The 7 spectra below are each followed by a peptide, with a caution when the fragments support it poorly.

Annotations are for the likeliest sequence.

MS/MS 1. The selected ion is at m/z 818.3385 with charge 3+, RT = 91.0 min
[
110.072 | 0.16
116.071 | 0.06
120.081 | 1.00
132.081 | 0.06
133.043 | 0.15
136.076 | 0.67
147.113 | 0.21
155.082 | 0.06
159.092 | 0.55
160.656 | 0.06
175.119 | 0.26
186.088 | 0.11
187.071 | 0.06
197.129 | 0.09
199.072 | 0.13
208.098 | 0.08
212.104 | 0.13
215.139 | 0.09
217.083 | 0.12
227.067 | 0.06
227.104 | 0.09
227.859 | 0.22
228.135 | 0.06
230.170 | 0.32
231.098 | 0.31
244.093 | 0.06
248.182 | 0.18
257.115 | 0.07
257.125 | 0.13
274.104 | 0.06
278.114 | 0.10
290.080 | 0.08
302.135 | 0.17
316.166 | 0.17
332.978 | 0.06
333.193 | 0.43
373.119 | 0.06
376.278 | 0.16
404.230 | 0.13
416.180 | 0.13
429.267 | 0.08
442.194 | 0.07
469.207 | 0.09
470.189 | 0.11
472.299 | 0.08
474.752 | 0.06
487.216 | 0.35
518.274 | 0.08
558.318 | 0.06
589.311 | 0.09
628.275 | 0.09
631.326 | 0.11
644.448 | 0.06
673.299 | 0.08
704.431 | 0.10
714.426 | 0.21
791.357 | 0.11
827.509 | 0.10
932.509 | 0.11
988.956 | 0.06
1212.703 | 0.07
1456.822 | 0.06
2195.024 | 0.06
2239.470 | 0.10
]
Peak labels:
b2: 429.267
b4: 631.326
b5: 791.357
ASD internal: 274.104
immonium F: 120.081
immonium C(cam): 133.043
immonium Y: 136.076
immonium W: 159.092
cleaved tag: 230.170
Putative peptide: (+229.16)-QASDC(+57.02)YNC(+57.02)LNDWC(+57.02)EEFL
Posterior probability: 60%

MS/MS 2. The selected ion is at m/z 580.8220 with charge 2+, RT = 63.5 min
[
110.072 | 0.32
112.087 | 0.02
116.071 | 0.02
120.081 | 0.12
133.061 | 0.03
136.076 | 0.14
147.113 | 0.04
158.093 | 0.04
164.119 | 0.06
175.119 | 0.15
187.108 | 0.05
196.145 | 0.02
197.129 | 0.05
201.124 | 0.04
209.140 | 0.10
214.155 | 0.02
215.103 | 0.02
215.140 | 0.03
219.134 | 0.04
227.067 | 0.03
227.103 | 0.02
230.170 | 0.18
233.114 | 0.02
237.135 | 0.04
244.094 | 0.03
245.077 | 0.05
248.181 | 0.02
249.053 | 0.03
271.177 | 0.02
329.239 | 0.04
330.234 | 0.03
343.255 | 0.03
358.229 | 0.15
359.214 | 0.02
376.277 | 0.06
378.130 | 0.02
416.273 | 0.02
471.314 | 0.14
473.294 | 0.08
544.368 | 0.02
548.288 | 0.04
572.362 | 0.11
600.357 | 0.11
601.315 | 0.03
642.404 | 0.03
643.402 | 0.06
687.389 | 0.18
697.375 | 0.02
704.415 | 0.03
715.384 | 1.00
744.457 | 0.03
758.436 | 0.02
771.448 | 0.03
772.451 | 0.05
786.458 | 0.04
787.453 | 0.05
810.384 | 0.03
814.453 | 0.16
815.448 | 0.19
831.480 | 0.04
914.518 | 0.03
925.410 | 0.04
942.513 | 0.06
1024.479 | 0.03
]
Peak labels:
y2: 219.134
b1: 358.229
b2: 471.314
b3: 600.357
b4: 715.384
b5: 814.453
b6: 942.513
y2-H2O: 201.124
b4-H2O: 697.375
a1: 330.234
a3: 572.362
a4: 687.389
a5: 786.458
a6: 914.518
cleaved tag: 230.170
Putative peptide: (+229.16)-QLEDVQLS
Posterior probability: 95%
Modified residues: a TMT 6/10/11-plex tag on the N-terminus
Calculated monoisotopic mass: 1159.6288 Da
Error: +0.6 ppm
Protein: Entomoglyceroporin 4, isoform F (Eglp4, A0A0B4KFZ1)
Stretches of unproven order: L7-S8

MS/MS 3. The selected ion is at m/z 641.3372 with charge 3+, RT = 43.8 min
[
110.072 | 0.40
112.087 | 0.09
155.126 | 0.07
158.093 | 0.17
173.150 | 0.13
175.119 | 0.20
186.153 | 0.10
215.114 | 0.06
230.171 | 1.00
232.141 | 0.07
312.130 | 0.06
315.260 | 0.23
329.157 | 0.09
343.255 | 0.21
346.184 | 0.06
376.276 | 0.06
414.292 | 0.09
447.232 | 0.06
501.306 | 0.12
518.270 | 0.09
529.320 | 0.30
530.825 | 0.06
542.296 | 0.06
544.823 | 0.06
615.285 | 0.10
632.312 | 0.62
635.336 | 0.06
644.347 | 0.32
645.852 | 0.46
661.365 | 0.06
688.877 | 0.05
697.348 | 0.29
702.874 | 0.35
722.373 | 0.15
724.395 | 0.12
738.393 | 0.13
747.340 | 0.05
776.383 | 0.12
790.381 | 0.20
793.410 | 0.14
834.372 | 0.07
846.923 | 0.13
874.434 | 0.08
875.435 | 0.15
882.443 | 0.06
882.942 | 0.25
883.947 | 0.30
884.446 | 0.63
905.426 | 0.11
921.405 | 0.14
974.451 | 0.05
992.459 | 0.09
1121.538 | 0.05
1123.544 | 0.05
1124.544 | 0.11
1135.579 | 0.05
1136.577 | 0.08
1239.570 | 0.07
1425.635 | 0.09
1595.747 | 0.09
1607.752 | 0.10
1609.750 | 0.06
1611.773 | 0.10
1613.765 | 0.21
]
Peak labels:
y1: 175.119
y2: 232.141
y3: 346.184
y4: 447.232
y5: 518.270
y6: 632.312
y7: 747.340
y8: 834.372
y9: 921.405
y11++: 697.348
y13++: 790.381
b1: 343.255
b2: 414.292
b3: 529.320
b4: 644.347
b5++: 501.306
b6++: 544.823
b8++: 645.852
b9++: 702.874
b10++: 738.393
y1-NH3: 158.093
y2-NH3: 215.114
y3-NH3: 329.157
y6-NH3: 615.285
a1: 315.260
precursor-H2O+++: 635.336
immonium R-NH3: 112.087
cleaved tag: 230.171
Putative peptide: (+229.16)-IADDK(+229.16)SSDNATNGR
Posterior probability: 99%
Modified residues: a TMT 6/10/11-plex tag on the N-terminus and a TMT 6/10/11-plex tag on K5
Calculated monoisotopic mass: 1920.9907 Da
Error: -0.5 ppm
Protein: SD13619p (blanks, Q8MRY4)
Stretches of unproven order: none

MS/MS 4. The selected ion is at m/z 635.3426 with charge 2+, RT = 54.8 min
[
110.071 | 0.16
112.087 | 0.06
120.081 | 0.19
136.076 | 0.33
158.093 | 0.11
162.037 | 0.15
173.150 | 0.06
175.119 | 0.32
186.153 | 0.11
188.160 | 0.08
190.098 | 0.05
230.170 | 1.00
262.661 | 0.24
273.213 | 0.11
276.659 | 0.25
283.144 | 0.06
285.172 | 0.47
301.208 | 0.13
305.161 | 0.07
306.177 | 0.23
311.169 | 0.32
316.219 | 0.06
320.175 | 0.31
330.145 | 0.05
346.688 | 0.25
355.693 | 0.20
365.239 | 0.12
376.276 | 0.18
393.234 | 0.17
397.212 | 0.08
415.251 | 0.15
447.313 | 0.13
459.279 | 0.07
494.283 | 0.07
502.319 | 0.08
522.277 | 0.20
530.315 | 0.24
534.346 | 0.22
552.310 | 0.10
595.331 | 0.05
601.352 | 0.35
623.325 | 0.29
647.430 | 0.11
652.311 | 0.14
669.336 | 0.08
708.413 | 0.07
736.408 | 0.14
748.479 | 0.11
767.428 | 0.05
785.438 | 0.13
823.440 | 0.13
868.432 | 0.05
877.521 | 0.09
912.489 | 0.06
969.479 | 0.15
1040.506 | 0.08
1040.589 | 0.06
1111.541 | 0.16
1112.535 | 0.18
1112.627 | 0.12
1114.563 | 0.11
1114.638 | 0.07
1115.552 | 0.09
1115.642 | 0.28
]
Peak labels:
y1: 175.119
y5: 669.336
y8: 868.432
y9: 969.479
b1: 301.208
b3: 459.279
b4: 530.315
b5: 601.352
b7: 785.438
y1-NH3: 158.093
y2-NH3: 305.161
y5-NH3: 652.311
b7-H2O: 767.428
a1: 273.213
a4: 502.319
immonium R-NH3: 112.087
immonium F: 120.081
immonium Y: 136.076
cleaved tag: 230.170
Putative peptide: (+229.16)-ATGAAPSYFR
Posterior probability: 99%
Modified residues: a TMT 6/10/11-plex tag on the N-terminus
Calculated monoisotopic mass: 1268.6716 Da
Error: -0.8 ppm
Stretches of unproven order: P6-S7, Y8-F9

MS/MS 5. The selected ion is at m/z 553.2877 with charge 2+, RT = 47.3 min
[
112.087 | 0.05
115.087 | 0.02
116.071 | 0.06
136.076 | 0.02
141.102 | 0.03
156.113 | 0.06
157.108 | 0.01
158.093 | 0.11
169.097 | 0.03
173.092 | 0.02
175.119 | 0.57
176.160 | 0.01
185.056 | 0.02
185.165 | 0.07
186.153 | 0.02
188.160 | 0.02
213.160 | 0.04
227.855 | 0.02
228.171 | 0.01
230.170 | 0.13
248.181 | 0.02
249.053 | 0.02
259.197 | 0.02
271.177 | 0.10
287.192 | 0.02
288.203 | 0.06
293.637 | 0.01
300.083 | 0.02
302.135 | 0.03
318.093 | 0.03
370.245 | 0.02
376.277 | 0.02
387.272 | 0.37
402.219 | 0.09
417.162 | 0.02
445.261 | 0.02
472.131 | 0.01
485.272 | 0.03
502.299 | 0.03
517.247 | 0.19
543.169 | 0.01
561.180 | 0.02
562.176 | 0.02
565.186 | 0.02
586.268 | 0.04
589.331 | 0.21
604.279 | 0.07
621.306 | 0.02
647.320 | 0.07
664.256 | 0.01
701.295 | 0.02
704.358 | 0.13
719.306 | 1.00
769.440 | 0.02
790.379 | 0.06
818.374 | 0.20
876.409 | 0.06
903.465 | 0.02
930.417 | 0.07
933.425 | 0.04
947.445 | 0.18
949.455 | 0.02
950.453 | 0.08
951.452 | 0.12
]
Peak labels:
y1: 175.119
y2: 288.203
y3: 387.272
y4: 502.299
y5: 589.331
y6: 704.358
b1: 287.192
b2: 402.219
b3: 517.247
b4: 604.279
b5: 719.306
b6: 818.374
y1-H2O: 157.108
y1-NH3: 158.093
y2-NH3: 271.177
y3-NH3: 370.245
y4-NH3: 485.272
b4-H2O: 586.268
b5-H2O: 701.295
a1: 259.197
a6: 790.379
VI-CO internal: 185.165
VI internal: 213.160
DDS-H2O internal: 300.083
SDV internal: 302.135
DDS internal: 318.093
DSDV internal: 417.162
immonium R-NH3: 112.087
cleaved tag: 230.170
Putative peptide: (+229.16)-GDDSDVIR
Posterior probability: 99%
Modified residues: a TMT 6/10/11-plex tag on the N-terminus
Calculated monoisotopic mass: 1104.5614 Da
Error: -0.5 ppm
Stretches of unproven order: none

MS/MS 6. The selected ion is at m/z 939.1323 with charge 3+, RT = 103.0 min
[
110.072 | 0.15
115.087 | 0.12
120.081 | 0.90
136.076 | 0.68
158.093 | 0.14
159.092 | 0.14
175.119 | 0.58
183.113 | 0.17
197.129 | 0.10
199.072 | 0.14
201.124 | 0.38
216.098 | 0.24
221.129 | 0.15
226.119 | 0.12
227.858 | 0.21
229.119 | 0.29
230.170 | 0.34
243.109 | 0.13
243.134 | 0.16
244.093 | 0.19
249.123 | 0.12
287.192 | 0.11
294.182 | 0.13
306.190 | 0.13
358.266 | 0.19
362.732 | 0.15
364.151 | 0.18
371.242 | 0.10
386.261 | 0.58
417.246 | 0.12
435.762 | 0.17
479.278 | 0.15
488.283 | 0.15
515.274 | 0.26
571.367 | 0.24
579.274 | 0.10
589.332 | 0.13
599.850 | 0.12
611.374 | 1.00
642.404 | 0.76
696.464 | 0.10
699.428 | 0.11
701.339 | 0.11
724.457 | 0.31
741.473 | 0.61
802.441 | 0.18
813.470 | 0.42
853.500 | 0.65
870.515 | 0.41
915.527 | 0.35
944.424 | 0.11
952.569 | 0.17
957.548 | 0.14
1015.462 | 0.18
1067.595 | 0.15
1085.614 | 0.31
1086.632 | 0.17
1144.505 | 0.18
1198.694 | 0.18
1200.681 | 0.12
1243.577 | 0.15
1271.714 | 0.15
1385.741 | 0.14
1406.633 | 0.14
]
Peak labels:
y1: 175.119
y4: 579.274
b3: 571.367
b4: 642.404
b5: 741.473
b6: 870.515
b7: 957.548
b8: 1085.614
b9: 1198.694
y1-NH3: 158.093
y4-CH4SO: 515.274
y6-CH4SO: 701.339
y8-CH4SO: 944.424
y9-CH4SO: 1015.462
y10-CH4SO: 1144.505
y11-CH4SO: 1243.577
y12-CH4SO: 1406.633
b8-H2O: 1067.595
immonium F: 120.081
immonium Y: 136.076
immonium W: 159.092
cleaved tag: 230.170
Putative peptide: (+229.16)-LLDAVESQLFYVEANEADAWM(+15.99)R
Posterior probability: 90%
Modified residues: a TMT 6/10/11-plex tag on the N-terminus and oxidation on M21
Calculated monoisotopic mass: 2814.3737 Da
Error: +0.5 ppm
Protein: Karst, isoform E (kst, A8JNJ6)
Stretches of unproven order: L1-D3, F10-D18, A19-M21

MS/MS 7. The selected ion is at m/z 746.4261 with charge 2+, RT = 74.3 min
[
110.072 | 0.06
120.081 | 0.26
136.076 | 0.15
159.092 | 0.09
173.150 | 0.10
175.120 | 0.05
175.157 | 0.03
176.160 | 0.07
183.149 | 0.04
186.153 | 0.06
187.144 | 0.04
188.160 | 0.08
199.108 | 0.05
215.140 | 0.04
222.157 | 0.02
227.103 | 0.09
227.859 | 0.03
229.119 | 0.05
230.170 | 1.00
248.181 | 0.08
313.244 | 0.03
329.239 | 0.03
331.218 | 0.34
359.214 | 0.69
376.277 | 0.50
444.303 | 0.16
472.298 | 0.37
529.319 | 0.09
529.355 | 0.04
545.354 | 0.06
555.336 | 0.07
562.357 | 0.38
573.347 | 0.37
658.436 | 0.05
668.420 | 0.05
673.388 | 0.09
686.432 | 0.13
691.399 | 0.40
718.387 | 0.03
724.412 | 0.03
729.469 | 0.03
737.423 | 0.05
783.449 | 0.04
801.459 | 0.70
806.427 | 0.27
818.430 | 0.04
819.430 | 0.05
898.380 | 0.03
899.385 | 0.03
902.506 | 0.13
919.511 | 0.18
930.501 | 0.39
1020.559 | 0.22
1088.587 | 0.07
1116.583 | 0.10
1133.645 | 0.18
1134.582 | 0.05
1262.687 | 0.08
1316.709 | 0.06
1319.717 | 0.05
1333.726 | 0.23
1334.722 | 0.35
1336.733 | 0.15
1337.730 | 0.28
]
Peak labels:
y1: 376.277
y2: 562.357
y3: 691.399
y4: 806.427
y5: 919.511
y6: 1020.559
y7: 1133.645
b1: 359.214
b2: 472.298
b3: 573.347
b4: 686.432
b5: 801.459
b6: 930.501
b7: 1116.583
y3-H2O: 673.388
b3-H2O: 555.336
b4-H2O: 668.420
b5-H2O: 783.449
a1: 331.218
a2: 444.303
a3: 545.354
a4: 658.436
a6: 902.506
a7: 1088.587
precursor-H2O++: 737.423
LT-CO internal: 187.144
LT internal: 215.140
LD internal: 229.119
immonium W: 159.092
cleaved tag: 230.170
Putative peptide: (+229.16)-ELTLDEWK(+229.16)
Posterior probability: 99%
Modified residues: a TMT 6/10/11-plex tag on the N-terminus and a TMT 6/10/11-plex tag on K8
Calculated monoisotopic mass: 1490.8386 Da
Error: -0.7 ppm
Protein: LD07162p (vig, Q9V426)
Stretches of unproven order: none

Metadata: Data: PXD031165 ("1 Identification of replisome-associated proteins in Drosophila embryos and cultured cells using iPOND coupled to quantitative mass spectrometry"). Biological source: Drosophila melanogaster. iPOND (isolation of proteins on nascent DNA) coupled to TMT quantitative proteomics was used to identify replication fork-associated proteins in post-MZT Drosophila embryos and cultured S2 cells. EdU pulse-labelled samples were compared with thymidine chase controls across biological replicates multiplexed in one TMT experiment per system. EdU pulse (about 10 min) or thymidine chase (30 min), formaldehyde fixation, click biotinylation, streptavidin capture; trypsin digestion, TMT10plex labelling, MudPIT LC-MS/MS on Exploris 480 (embryos) or Q Exactive HF (S2 cells), Proteome Discoverer search results. Sample conditions: extract: iPOND streptavidin pull-down of EdU-labelled nascent chromatin; multiplexed conditions: EdU pulse and thymidine chase replicates. The digest was prepared with trypsin. Fragmentation type: HCD.